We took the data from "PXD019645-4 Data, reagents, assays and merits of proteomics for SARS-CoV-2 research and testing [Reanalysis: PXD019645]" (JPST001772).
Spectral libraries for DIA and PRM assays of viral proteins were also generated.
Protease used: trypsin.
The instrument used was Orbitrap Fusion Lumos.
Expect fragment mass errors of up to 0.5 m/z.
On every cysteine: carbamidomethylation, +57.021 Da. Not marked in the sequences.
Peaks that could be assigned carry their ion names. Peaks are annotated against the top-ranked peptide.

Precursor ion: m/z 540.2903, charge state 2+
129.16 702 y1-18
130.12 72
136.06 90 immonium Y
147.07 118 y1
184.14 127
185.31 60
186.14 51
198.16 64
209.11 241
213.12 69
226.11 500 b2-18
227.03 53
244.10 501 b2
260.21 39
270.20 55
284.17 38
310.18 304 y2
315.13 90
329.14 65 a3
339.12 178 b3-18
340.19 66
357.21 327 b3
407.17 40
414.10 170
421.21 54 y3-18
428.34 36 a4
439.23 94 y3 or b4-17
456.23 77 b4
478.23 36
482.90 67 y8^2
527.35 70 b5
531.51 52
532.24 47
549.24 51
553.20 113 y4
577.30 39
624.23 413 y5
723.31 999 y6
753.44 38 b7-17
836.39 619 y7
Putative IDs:
* DKIVANEYK - 99%
PTMs: none
Chemical formula: C48H78N12O16
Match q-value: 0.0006
Observed mass: 1078.566 Da
Order not shown by the fragments: N6-E7